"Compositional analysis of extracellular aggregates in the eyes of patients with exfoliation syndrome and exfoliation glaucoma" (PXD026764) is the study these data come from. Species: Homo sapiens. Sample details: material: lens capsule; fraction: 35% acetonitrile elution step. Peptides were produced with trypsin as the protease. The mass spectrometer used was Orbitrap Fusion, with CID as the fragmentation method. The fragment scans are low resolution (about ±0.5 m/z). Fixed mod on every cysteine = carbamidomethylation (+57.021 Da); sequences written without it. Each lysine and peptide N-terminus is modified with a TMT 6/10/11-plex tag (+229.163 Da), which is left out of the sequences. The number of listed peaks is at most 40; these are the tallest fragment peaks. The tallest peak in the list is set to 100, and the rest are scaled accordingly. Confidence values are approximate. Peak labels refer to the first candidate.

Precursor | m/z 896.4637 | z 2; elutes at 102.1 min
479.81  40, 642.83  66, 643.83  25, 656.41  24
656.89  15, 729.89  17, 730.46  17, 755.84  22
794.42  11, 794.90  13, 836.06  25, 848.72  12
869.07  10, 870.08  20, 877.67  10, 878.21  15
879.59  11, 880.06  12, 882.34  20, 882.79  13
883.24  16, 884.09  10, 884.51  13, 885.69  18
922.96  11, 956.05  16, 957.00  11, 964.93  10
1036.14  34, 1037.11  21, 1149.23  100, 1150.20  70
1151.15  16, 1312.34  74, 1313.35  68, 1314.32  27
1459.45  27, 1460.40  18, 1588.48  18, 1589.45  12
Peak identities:
479.81	y_4
642.83	y_5
869.07	y_7
956.05	y_8
836.06	b_5
1036.14	b_7
1149.23	b_8
1312.34	b_9
1459.45	b_10
1588.48	b_11
643.83	y_5 isotope
957.00	y_8 isotope
1037.11	b_7 isotope
1150.20	b_8 isotope
1313.35	b_9 isotope
1460.40	b_10 isotope
1589.45	b_11 isotope
Candidates, best first:
1. LWSGYSLLYFEGQ, probability 99%
Modified residues: only the fixed ones; Precursor mass error: +2.6 ppm; Share of listed intensity explained: 64%; Bonds covered: 7 of 12; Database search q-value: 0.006; Source protein: Collagen alpha-2(IV) chain (COL4A2, P08572); Protein positions: 1511-1523; Protein's organism: Homo sapiens; Measured neutral mass: 1790.913 Da